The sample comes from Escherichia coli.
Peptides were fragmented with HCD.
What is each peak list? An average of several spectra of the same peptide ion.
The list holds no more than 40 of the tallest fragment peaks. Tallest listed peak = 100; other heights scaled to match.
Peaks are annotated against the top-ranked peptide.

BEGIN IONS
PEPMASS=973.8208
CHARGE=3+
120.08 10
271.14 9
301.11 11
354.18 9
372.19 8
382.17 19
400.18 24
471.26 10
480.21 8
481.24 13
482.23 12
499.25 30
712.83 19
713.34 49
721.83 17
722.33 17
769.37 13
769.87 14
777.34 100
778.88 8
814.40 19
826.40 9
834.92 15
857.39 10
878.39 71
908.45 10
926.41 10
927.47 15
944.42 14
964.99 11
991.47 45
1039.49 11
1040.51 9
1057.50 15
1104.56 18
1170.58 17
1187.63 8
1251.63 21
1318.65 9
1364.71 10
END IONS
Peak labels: y4 at 480.21, y7 +PAE at 777.34, y8 +T at 878.39, y9 +L at 991.47, y10 +L at 1104.56, y11 +F at 1251.63, y12 +L at 1364.71, b3 +ENG at 301.11, b4 +V at 400.18, b5 +V at 499.25, b13++ at 721.83, b15++ +IL at 834.92, b16++ +F at 908.45, b17++ +L at 964.99, y7-CH4SO at 713.34, y8-CH4SO at 814.40, y9-CH4SO at 927.47, y11-CH4SO at 1187.63, b4-H2O at 382.17, b5-H2O at 481.24, b5-NH3 at 482.23, b13-H2O++ at 712.83, b14-H2O++ at 769.37, b14-NH3++ at 769.87, b15-NH3++ at 826.40, a4 at 372.19, a5 at 471.26, internal NGV at 271.14, F immonium at 120.08, b13++ M+1 at 722.33
Candidate: ENGVVPEKC[Carbamidomethyl]DLNSILFLLTPAEDM[Oxidation]AK
ID confidence: very likely, 90%
Modifications: carbamidomethylation on C9 and oxidation on M24 | Molecular formula: C127H207N31O43S2 | Calculated monoisotopic mass: 2918.4405 Da | Explained intensity: 85% | Bond coverage: 11 of 25 | Protein: Inducible ornithine decarboxylase (speF, P24169) | Taxon: Escherichia coli | Stretches of unproven order: E1-G3, P6-S13, P20-E22, D23-K26